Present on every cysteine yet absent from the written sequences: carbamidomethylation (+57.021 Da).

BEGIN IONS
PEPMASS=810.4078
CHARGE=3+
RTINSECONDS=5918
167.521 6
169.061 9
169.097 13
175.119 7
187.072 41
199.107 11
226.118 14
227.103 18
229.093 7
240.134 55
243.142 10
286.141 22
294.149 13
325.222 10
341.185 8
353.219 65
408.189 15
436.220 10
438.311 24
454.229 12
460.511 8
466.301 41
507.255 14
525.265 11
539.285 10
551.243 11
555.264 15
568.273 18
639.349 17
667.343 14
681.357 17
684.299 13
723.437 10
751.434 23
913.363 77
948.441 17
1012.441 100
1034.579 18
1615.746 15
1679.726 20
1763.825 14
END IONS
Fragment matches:
169.061: b2-H2O
169.097: int(PA)
187.072: b2
199.107: int(PE-CO)
227.103: int(PE)
229.093: int(NN)
240.134: int(PAA)
286.141: b3
294.149: y2
353.219: int(PAAL)
408.189: y3
436.220: b5-H2O
454.229: b5
466.301: int(PAALL)
507.255: b6-H2O
525.265: b6
555.264: y4
568.273: int(PEINN)
667.343: int(PEINNV)
684.299: y5
723.437: a8
751.434: b8
913.363: y7
948.441: y8-CH4SO
1012.441: y8
Best candidate: EGVPAALLPEINNVVNDEFNKM[Oxidation] [secure]
Mods: oxidation on M22 | Chemical formula: C106H169N27O36S | Theoretical neutral mass: 2428.1944 Da | Precursor error: +2.9 ppm | Bonds covered: 11 of 21 | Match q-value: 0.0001 | Protein: Uncharacterized protein (SMACR_05716, A0A8S8ZW55) | Organism: Sordaria macrospora | Neutral mass: 2428.202 Da | Residues the ladder does not order: E1-G2, P4-A5, P9-V14, N16-D17, K21-M22

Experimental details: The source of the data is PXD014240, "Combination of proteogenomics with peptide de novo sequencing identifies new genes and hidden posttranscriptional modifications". organism=Sordaria macrospora. Recorded for this sample: strain: R19027 (wild type); genotype: wild type; genome: PRJNA391581; material: mycelium; time: 7 days; medium: BMM liquid medium; method: trypsin digestion, pH 8. Enzyme used for proteolysis: trypsin.